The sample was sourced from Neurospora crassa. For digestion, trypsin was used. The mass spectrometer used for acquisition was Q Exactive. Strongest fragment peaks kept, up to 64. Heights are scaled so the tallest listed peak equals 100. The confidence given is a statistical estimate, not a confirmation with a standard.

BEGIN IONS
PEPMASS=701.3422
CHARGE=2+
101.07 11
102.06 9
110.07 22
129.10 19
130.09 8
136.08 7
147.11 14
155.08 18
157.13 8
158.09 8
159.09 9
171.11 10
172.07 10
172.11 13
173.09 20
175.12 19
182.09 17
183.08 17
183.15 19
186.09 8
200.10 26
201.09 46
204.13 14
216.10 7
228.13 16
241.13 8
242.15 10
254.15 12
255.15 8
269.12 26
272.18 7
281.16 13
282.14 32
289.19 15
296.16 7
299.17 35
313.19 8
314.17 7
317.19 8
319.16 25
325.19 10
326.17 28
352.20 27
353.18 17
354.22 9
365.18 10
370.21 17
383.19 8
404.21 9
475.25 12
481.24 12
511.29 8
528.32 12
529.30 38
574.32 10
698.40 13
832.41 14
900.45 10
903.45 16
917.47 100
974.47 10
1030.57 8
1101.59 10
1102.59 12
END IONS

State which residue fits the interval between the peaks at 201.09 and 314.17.
The gap equals 113.08 and corresponds to leucine or isoleucine (L/I), which has a residue mass of 113.08.

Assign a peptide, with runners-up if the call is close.
EALNAAEEVADAAK, probability 0.90

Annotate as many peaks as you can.
102.06,a1
129.10,y1-H2O
130.09,y1-NH3
147.11,y1
173.09,a2
183.08,b2-H2O
201.09,b2
289.19,y3
296.16,b3-H2O
299.17,ALN internal
314.17,b3
370.21,ALNA internal
404.21,y4
475.25,y5
481.24,b5-H2O
574.32,y6
832.41,y8
903.45,y9
974.47,y10

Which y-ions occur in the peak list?
y1, y3, y4, y5, y6, y8, y9 and y10.